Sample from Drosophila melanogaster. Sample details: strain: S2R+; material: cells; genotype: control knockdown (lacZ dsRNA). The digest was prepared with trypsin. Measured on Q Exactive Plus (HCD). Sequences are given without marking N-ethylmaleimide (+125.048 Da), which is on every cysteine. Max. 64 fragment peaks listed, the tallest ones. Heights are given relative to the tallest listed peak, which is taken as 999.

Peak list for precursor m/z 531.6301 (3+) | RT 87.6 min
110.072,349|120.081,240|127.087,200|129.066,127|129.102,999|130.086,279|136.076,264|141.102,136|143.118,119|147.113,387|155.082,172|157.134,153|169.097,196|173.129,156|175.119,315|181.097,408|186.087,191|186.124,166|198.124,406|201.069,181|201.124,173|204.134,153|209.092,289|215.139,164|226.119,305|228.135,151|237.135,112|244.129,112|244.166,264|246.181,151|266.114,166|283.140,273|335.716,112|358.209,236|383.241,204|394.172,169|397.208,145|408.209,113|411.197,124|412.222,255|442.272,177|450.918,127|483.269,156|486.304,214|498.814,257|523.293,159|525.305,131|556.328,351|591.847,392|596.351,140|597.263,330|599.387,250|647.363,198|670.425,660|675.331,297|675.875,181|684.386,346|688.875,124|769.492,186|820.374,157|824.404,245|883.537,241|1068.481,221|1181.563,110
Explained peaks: y1 +K 147.11, y2 +P 244.17, y3 +N 358.21, y4 +K 486.30, y5 +I 599.39, y6 +A 670.43, y6++ 335.72, y7 +V 769.49, y8 +N 883.54, y8++ 442.27, y9++ +I 498.81, y10++ +D 556.33, y11++ +A 591.85, y13++ +GQ 684.39, b1 +[Delta:H(2)C(2)]-Q 155.08, b2 +A 226.12, b3 +G 283.14, b4 +Q 411.20, b6 +AD 597.26, y1-H2O 129.10, y1-NH3 130.09, y12-NH3++ 647.36, y13-NH3++ 675.88, b2-NH3 209.09, b3-NH3 266.11, b4-NH3 394.17, a1 127.09, a2 198.12, internal AG 129.07, internal GQ 186.09, internal IN 228.14
Candidates, best first: {"[Delta:H(2)C(2)]-QAGQADINVAIKNPK": "85%"}
Error: +0.2 ppm
Matched intensity: 58%
Cleavages seen: 14 of 14
Species: Drosophila melanogaster
Observed mass: 1591.868 Da